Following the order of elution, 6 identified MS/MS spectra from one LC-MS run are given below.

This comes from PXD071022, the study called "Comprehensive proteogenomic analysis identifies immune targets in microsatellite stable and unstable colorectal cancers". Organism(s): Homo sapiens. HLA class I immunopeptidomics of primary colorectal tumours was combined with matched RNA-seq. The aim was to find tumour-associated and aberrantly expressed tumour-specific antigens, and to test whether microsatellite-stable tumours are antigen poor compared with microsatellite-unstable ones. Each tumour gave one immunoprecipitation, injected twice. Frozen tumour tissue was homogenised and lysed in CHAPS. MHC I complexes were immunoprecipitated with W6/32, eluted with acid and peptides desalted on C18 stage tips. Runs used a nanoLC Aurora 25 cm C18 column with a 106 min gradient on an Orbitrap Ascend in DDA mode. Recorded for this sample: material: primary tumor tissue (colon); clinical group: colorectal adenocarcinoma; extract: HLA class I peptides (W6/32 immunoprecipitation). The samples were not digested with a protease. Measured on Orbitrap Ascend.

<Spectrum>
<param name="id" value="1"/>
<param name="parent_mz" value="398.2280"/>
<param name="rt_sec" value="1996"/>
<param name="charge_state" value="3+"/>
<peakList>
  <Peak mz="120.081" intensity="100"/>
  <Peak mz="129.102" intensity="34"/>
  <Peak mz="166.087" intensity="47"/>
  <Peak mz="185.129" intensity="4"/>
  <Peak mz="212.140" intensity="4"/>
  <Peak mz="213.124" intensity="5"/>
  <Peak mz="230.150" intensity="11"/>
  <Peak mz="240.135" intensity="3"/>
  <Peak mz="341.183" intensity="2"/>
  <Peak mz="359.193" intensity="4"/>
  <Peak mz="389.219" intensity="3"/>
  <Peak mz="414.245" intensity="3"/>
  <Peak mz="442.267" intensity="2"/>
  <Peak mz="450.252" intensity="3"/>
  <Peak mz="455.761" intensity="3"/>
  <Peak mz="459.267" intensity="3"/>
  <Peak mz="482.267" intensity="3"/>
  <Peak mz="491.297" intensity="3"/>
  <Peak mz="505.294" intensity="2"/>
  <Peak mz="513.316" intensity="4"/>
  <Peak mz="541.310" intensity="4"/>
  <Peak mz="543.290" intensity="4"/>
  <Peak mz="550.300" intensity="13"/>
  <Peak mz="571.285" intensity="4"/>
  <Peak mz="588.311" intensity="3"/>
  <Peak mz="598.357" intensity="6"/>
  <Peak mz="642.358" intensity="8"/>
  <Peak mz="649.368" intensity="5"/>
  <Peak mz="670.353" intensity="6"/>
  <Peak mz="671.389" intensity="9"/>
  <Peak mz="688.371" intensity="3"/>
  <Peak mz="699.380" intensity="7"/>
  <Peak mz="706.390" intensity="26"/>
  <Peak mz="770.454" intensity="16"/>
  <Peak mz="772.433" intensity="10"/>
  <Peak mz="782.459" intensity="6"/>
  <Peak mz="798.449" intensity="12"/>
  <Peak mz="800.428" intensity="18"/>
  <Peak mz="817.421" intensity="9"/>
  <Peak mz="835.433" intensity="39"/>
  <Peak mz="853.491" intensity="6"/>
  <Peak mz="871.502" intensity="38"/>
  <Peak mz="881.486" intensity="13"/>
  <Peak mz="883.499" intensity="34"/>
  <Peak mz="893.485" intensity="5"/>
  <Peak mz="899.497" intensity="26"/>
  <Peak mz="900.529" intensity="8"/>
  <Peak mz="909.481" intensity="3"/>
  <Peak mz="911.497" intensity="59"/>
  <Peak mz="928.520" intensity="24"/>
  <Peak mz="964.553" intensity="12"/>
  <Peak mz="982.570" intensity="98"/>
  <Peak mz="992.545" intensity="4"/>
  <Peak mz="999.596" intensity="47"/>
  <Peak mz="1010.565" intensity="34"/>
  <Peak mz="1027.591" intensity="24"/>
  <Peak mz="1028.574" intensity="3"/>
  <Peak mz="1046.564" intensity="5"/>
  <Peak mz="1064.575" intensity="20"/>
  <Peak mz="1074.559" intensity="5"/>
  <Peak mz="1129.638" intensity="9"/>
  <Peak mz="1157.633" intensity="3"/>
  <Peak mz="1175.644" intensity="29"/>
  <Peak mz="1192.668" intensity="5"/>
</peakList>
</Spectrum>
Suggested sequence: KTKEGVREVF, high, 99%
Monoisotopic mass: 1191.6612 Da | Precursor error: +0.8 ppm | Explained intensity: 52%
Assigned peaks:
imm(F) 120.081
b8-NH3 911.497
a9 999.596
y1 166.087
y7 835.433
b9-NH3 1010.565
y6 706.390
b9 1027.591
b8 928.520
y9 1064.575
y4 550.300
b2 230.150
y7-H2O 817.421
a8 900.529
b7-NH3 782.459
parent 1192.668
y9-H2O 1046.564
b2-NH3 213.124
y5 649.368
b2-H2O 212.140
TKE internal 359.193
y8++ 482.267
b8-H2O++ 455.761
b9-H2O++ 505.294
TKE-H2O internal 341.183

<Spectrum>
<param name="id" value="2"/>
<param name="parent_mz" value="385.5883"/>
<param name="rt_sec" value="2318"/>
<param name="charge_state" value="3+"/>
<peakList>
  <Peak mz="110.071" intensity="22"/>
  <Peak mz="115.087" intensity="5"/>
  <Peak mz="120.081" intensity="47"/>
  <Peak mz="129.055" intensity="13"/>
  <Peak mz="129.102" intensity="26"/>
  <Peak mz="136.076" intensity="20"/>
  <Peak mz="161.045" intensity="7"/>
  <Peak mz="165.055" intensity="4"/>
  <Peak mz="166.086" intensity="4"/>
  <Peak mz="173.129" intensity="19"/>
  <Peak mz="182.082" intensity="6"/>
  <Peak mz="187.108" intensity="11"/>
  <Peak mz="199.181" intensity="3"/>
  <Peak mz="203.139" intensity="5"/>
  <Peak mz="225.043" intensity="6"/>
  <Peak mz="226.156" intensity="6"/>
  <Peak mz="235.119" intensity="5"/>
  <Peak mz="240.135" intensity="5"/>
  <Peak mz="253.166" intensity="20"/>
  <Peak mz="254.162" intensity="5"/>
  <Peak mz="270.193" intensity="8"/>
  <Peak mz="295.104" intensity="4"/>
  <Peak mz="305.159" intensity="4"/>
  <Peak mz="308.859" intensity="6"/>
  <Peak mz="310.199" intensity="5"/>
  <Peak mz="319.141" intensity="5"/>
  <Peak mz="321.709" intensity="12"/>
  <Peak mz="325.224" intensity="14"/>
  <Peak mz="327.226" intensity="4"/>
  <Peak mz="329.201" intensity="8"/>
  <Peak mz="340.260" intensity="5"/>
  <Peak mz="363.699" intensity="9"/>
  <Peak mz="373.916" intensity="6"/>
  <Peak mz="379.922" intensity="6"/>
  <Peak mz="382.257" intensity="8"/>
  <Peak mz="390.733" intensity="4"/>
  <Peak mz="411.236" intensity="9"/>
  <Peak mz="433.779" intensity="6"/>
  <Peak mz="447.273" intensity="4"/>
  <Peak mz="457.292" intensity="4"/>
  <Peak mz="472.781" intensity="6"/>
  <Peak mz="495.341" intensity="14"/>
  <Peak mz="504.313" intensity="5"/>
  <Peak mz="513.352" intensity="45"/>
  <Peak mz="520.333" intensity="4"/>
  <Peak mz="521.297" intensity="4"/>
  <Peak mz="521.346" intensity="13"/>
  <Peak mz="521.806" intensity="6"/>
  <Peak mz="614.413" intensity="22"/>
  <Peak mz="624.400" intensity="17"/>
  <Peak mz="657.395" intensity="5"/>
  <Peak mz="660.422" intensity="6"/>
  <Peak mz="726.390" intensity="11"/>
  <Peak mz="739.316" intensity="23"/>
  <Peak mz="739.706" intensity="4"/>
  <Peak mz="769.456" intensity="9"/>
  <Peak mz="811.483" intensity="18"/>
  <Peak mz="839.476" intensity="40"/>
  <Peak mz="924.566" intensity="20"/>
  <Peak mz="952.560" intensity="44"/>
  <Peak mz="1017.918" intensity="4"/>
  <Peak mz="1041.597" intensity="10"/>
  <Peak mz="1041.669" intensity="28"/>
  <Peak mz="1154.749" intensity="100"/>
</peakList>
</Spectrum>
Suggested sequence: IRPKFPRKL, fairly high, 95%
Monoisotopic mass: 1153.7448 Da | Precursor error: -1.5 ppm | Explained intensity: 37%
Assigned peaks:
parent 1154.749
imm(F) 120.081
y4 513.352
y8 1041.669
b2-NH3 253.166
b5-H2O 624.400
b4 495.341
b5++ 321.709
b2 270.193
RPK internal 382.257
y5 660.422

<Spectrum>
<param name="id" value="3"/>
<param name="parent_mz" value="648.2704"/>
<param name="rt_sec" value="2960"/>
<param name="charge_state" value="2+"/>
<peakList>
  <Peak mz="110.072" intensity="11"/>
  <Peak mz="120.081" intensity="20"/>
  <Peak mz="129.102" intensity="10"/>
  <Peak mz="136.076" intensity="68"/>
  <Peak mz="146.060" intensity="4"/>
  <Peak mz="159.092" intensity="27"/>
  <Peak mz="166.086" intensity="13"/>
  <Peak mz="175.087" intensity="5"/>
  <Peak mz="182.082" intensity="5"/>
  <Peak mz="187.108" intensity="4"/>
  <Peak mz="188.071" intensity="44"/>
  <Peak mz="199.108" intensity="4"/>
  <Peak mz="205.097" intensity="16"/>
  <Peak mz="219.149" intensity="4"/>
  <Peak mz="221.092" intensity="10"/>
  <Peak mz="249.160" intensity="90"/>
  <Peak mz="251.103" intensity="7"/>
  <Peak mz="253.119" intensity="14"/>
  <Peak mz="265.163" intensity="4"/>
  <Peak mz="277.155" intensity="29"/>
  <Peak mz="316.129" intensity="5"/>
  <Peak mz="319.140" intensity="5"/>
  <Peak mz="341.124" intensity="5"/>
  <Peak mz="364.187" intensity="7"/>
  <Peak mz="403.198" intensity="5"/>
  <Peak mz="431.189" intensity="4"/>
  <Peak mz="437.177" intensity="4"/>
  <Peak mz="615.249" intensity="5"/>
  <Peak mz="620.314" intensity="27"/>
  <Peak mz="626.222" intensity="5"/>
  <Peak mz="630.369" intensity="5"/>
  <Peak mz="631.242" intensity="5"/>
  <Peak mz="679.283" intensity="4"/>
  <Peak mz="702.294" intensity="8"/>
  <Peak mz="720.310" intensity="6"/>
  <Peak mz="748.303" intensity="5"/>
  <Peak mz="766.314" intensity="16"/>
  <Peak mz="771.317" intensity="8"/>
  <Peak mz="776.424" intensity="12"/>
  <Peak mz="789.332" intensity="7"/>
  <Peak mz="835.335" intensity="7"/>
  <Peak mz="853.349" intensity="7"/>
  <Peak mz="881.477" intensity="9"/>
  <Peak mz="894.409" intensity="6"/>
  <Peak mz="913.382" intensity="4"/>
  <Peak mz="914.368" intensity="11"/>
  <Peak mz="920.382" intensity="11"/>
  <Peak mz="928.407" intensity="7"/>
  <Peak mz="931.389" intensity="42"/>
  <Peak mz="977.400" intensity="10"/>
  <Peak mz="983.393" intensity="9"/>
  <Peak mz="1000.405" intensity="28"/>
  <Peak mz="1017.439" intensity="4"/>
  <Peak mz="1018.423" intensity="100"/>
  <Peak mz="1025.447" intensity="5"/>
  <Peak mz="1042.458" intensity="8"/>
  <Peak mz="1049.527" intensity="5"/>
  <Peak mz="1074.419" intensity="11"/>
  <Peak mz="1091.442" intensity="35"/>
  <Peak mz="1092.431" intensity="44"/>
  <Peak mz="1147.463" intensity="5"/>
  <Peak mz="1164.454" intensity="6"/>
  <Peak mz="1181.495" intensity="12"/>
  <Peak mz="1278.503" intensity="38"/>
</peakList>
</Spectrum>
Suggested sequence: KSNEDQSMGNW, fairly high, 90%
Monoisotopic mass: 1294.5248 Da | Precursor error: +1.1 ppm | Explained intensity: 13%
Assigned peaks:
b10 1091.442
imm(W) 159.092
y1 205.097
b10-NH3 1074.419
b8 920.382
b9 977.400
b7 789.332
y2 319.140
b2-NH3 199.108
Probably mixed in: IYSPDHTNNSF/2 at m/z 647.79, with y1 166.086, y2 253.119, b2 277.155, b3 364.187, y8 931.389, y9 1018.423, b9 1042.458

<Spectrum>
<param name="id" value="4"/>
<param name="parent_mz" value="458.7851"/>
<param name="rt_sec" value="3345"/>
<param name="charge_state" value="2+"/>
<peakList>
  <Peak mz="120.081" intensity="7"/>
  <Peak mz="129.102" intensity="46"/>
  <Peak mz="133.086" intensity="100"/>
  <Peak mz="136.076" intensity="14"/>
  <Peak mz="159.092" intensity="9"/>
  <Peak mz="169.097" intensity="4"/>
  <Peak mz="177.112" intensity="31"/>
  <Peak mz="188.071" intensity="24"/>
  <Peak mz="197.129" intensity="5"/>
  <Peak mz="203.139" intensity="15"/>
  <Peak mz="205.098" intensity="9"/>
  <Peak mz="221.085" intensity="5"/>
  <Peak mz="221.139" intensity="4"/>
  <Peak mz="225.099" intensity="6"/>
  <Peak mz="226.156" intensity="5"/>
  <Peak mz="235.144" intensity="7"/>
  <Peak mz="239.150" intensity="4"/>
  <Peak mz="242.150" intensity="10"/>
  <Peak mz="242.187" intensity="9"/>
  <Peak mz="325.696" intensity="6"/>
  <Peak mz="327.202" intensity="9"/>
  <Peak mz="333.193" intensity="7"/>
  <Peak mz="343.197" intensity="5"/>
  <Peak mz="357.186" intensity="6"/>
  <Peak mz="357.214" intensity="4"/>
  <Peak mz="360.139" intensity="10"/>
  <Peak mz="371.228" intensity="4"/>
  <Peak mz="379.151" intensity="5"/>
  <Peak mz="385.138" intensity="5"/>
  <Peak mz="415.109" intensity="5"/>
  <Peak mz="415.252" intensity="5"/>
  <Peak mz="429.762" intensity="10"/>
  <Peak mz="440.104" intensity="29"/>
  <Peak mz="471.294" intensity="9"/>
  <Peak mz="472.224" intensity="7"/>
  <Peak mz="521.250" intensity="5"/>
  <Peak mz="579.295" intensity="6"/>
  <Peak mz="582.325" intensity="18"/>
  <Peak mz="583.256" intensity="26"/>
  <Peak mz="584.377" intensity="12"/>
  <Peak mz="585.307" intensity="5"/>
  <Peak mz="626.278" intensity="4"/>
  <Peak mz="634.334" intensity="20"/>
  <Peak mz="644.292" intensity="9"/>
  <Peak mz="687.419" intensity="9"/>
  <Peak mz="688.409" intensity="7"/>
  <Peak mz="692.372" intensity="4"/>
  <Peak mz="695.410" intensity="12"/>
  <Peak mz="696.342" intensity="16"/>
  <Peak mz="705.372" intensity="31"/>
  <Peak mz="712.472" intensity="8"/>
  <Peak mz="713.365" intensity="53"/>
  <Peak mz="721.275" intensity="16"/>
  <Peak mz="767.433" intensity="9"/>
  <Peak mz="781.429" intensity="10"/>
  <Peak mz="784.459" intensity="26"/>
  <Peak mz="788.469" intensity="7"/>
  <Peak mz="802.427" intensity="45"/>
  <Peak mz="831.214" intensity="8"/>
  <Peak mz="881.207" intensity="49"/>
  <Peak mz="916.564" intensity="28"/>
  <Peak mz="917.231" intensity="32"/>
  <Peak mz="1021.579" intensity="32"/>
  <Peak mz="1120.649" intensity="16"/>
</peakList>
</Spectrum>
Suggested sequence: KTAAVLKW, fairly high, 90%
Monoisotopic mass: 915.5542 Da | Precursor error: +1.6 ppm | Explained intensity: 10%
Assigned peaks:
parent 916.564
b6 584.377
y6 687.419
b5 471.294
imm(W) 159.092
y1 205.098
b7 712.472
y7 788.469
y2 333.193

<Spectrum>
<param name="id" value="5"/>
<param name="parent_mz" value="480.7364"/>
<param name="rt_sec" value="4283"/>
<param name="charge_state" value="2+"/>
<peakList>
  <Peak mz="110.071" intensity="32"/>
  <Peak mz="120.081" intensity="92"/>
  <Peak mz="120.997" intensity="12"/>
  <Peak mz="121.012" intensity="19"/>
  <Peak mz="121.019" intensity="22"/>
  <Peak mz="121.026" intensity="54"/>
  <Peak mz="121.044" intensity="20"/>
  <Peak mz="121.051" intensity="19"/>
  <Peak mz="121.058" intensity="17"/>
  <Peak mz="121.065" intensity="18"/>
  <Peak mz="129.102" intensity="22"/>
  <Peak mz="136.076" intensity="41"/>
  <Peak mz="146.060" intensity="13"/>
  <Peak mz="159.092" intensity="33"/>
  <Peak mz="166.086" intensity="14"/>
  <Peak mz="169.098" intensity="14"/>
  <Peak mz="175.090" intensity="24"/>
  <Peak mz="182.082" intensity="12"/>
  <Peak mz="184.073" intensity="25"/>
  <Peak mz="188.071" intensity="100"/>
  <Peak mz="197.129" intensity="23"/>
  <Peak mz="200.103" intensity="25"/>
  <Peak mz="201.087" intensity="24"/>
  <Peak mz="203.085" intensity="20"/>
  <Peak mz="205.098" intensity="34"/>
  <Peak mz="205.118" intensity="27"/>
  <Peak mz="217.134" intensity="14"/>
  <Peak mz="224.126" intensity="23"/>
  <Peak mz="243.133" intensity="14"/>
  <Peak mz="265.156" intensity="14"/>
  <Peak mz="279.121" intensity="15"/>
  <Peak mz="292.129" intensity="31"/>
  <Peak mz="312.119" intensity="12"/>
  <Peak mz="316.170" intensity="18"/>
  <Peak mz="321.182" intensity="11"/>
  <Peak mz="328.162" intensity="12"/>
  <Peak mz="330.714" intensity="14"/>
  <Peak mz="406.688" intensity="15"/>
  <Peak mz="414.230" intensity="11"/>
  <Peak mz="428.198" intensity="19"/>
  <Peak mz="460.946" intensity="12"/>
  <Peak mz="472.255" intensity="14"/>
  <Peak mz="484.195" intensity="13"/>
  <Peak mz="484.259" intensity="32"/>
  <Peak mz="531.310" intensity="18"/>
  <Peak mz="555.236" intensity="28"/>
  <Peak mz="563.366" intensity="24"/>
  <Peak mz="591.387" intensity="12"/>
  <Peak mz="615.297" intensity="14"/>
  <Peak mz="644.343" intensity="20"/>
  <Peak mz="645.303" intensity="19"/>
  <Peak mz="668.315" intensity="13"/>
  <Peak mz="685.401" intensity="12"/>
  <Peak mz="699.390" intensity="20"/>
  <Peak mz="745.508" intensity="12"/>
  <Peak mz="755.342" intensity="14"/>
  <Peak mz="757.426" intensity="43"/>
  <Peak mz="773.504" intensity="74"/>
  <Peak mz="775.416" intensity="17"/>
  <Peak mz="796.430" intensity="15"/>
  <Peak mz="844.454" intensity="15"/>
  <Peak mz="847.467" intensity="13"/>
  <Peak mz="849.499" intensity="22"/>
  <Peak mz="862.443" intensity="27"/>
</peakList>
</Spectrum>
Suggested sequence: MALPAMQQA, fairly high, 90%
Monoisotopic mass: 959.4569 Da | Precursor error: +1.4 ppm | Explained intensity: 13%
Assigned peaks:
b5 484.259
y2-H2O 200.103
a2 175.090
y2-NH3 201.087
b2 203.085
y6 645.303
b3 316.170
b6 615.297
y3-H2O 328.162

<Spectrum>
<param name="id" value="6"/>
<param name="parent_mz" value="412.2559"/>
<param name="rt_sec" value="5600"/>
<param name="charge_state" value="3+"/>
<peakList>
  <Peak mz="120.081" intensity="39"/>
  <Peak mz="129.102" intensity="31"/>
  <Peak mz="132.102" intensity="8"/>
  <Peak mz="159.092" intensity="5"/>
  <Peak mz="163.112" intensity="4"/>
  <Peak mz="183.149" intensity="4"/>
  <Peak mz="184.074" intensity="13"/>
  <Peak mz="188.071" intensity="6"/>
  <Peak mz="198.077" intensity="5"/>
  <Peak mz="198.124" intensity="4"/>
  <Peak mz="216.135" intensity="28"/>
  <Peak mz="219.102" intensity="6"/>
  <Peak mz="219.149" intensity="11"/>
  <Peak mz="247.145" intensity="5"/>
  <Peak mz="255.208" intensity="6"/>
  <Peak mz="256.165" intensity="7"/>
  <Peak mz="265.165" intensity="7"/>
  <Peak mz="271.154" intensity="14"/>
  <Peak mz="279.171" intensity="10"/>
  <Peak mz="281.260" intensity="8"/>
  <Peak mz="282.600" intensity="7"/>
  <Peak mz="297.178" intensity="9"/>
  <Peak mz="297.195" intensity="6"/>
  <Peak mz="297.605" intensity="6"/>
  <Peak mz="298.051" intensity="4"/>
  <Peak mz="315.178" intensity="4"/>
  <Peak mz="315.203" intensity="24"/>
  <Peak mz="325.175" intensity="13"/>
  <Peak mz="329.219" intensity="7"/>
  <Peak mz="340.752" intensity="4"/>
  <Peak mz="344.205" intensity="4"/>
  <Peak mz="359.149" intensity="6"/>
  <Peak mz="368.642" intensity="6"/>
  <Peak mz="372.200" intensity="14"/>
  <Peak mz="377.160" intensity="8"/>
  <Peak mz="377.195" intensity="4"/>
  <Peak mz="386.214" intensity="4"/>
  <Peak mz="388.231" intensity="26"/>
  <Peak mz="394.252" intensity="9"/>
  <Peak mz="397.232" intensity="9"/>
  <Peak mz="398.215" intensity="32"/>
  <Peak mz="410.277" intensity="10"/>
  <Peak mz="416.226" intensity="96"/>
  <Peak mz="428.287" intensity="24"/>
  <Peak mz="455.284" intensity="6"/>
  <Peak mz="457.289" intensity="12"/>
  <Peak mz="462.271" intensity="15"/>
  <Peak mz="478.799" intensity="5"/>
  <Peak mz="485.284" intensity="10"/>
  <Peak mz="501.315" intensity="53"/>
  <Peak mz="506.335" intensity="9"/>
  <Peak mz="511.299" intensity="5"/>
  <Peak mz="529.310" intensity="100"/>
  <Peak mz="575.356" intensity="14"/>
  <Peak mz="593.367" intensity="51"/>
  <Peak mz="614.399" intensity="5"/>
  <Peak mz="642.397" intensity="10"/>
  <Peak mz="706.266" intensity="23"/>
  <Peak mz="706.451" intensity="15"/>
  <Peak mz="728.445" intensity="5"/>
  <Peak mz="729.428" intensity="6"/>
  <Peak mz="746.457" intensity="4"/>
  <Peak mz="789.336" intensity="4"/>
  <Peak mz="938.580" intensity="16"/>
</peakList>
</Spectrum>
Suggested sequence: RASTLLSKVFL, high, 99%
Monoisotopic mass: 1233.7445 Da | Precursor error: +1.1 ppm | Explained intensity: 68%
Assigned peaks:
b5 529.310
b4 416.226
a5 501.315
y5 593.367
imm(F) 120.081
b4-H2O 398.215
SK internal 216.135
a4 388.231
SKV internal 315.203
LSKV internal 428.287
b9-H2O 938.580
SKVF internal 462.271
y6 706.451
y5-H2O 575.356
VF-CO internal 219.149
y2 279.171
b6 642.397
y4 506.335
y1 132.102
LSK internal 329.219
b7 729.428
SKV-H2O internal 297.195
VF internal 247.145
b9++ 478.799
b5-H2O 511.299
a6 614.399
SK-H2O internal 198.124
b3 315.178